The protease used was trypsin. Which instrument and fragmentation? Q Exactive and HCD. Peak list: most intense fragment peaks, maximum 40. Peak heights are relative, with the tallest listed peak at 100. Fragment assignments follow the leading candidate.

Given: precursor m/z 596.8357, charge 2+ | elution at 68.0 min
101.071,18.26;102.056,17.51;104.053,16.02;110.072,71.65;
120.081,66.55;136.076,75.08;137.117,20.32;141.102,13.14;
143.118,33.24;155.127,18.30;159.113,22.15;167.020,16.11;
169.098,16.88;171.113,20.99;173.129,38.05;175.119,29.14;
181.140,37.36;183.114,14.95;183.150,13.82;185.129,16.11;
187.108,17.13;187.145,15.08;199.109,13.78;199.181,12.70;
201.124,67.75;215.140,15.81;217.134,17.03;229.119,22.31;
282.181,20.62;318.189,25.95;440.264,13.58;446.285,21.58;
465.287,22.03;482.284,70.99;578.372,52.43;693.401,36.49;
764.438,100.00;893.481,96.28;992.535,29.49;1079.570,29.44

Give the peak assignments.
181.140: y1 | 465.287: y4 | 578.372: y5 | 693.401: y6 | 764.438: y7 | 893.481: y8 | 201.124: b2 | 183.114: b2-H2O | 282.181: b3-H2O | 173.129: a2 | 143.118: int(GL-CO) | 159.113: int(SV-CO) | 169.098: int(SV-H2O) | 171.113: int(GL) | 187.108: int(SV) | 229.119: int(VE) | 102.056: E immonium

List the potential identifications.
LSVEADINGLR[+6.0201]
Chance of being right: 0.99

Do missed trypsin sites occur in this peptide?
No missed sites.